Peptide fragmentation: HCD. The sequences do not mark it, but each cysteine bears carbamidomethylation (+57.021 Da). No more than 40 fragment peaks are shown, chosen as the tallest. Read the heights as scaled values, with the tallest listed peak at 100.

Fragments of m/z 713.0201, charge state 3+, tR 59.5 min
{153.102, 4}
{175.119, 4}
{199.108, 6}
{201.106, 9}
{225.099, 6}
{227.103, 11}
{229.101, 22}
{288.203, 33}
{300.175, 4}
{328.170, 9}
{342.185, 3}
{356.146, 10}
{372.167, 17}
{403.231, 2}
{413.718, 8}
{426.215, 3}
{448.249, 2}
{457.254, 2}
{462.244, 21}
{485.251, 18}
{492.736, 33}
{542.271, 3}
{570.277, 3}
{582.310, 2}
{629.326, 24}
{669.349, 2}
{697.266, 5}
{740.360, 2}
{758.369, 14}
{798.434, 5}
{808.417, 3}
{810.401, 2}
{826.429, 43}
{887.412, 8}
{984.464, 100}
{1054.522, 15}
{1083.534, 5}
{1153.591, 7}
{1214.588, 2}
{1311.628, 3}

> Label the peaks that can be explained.
175.119  y1 +R
288.203  y2 +L
403.231  y3 +D
629.326  y5 +PE
758.369  y6 +E
887.412  y7 +E
984.464  y8 +P
492.736  y8++
1083.534  y9 +V
542.271  y9++
1311.628  y11 +PM
225.099  b2 +SH
372.167  b3 +F
485.251  b4 +L
582.310  b5 +P
826.429  b7 +ML
413.718  b7++
462.244  b8++ +P
1054.522  b9 +M
1153.591  b10 +V
740.360  y6-H2O
808.417  b7-H2O
457.254  a4
798.434  a7
199.108  int(PE-CO)
201.106  int(PM-CO)
227.103  int(PE)
229.101  int(PM)
328.170  int(PMV)
342.185  int(LPM)
356.146  int(PEE)
570.277  int(PMLPM)
669.349  int(PMLPMV)
697.266  int(PEEPED)

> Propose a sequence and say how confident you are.
SHFLPMLPMVPEEPEDLR (confidence 99%)